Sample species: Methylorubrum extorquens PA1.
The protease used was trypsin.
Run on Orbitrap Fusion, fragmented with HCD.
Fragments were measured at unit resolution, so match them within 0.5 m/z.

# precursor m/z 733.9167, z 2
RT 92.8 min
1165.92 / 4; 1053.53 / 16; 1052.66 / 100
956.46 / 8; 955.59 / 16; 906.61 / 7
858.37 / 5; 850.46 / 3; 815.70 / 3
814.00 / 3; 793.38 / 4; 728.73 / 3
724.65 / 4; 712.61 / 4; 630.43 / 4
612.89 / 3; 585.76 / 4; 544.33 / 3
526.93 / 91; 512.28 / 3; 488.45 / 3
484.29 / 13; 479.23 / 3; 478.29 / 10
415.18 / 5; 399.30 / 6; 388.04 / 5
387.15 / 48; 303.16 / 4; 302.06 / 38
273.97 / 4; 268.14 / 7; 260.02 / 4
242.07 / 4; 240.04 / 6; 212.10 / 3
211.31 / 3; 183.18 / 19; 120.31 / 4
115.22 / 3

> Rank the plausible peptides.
{"FGPLPPEVEQLLK": "almost certain, 99%"}

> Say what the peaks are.
y2-H2O (242.07) | y2 (260.02) | a3 (273.97) | b3 (302.06) | a4 (387.15) | b4 (415.18) | y8^2 (478.29) | a5 or y4-NH3 (484.29) | b5 (512.28) | y9^2 (526.93) | y5 (630.43) | y7 (858.37) | y8 (955.59) | y8+i (956.46) | y9 (1052.66) | y9+i (1053.53)

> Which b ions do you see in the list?
b3, b4 and b5.

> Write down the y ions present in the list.
y2, y5, y7, y8 and y9.

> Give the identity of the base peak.
Peak at m/z 1052.66, assigned y9: the last 9 residues (PPEVEQLLK), charge 1+.

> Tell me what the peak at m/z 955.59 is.
The ion y8 gives the peak at m/z 955.59; it corresponds to the last 8 residues (PEVEQLLK), charge 1+.